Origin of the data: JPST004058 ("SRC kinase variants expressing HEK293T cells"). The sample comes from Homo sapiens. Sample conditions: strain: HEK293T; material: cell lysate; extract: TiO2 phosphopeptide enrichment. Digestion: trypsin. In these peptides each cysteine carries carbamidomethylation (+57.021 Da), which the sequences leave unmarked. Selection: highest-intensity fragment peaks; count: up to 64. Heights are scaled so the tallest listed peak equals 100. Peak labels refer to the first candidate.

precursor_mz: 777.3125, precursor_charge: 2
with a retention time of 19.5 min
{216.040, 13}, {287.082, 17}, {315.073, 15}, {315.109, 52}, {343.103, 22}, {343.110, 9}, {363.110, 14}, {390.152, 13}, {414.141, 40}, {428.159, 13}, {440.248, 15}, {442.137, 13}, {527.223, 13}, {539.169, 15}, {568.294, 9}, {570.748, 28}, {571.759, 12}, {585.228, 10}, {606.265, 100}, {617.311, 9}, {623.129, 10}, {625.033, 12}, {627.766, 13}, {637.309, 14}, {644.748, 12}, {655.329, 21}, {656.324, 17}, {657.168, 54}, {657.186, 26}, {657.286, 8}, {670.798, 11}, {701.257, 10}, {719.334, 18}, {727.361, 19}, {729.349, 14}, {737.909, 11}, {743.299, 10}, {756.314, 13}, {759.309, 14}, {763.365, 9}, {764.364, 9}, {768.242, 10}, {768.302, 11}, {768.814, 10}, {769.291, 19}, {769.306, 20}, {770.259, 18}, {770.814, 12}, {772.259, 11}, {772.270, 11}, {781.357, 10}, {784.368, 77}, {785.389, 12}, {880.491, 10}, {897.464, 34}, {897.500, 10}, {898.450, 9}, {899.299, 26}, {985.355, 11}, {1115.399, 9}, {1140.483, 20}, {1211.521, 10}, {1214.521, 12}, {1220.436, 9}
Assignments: 216.040: a1+; 315.073: internal AY(ph); 315.109: a2+; 343.103: b2+; 414.141: b3+; 428.159: internal AY(ph)I; 527.223: internal VAY(ph)I; 568.294: y5+; 570.748: y9++; 606.265: y10++; 637.309: y6-H2O+; 655.329: y6+; 657.168: b4+; 768.302: precursor-H2O++; 768.814: precursor-NH3++; 770.259: b5+; 784.368: y7+; 897.464: y8+; 899.299: b6+; 1140.483: y9+; 1211.521: y10+
Suggested sequence: Y(ph)VAY(ph)IESQGAHR
Estimated confidence: 99%
Chemical formula: C62H94N18O25P2
Calculated monoisotopic mass: 1552.6113 Da
Intensity explained: 53%
Bond coverage: 6 of 11
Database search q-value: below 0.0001
Measured neutral mass: 1552.610 Da
Order taken from the database: Y1-V2, Q8-R12